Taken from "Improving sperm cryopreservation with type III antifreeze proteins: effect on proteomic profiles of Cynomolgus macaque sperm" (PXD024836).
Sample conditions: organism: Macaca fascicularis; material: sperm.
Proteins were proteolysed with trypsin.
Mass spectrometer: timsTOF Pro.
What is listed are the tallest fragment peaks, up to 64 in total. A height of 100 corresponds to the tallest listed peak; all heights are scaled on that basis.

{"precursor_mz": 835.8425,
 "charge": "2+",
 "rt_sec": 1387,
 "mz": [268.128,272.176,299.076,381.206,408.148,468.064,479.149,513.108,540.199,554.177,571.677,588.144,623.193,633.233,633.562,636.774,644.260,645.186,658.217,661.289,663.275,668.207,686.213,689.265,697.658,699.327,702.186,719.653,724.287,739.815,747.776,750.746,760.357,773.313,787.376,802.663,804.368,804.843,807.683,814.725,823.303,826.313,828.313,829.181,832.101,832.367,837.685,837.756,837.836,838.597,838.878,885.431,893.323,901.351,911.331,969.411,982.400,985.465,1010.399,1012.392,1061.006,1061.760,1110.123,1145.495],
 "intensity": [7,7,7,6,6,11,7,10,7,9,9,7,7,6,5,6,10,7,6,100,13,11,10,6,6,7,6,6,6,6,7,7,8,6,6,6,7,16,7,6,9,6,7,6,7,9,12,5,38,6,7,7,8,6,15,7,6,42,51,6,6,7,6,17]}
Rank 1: FGM[Oxidation]SSC[Carbamidomethyl]PQVPMEER 90%
PTMs: oxidation on M3 and carbamidomethylation on C6
Formula: C68H107N19O24S3
Matched intensity: 40%
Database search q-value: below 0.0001
Annotated peaks:
661.289 y(5)
1010.399 b(9)
985.465 y(8)
1145.495 y(9)
911.331 b(8)
668.207 b(6)-18
686.213 b(6)
644.260 y(5)-17
893.323 b(8)-18
760.357 y(6)
982.400 a(9)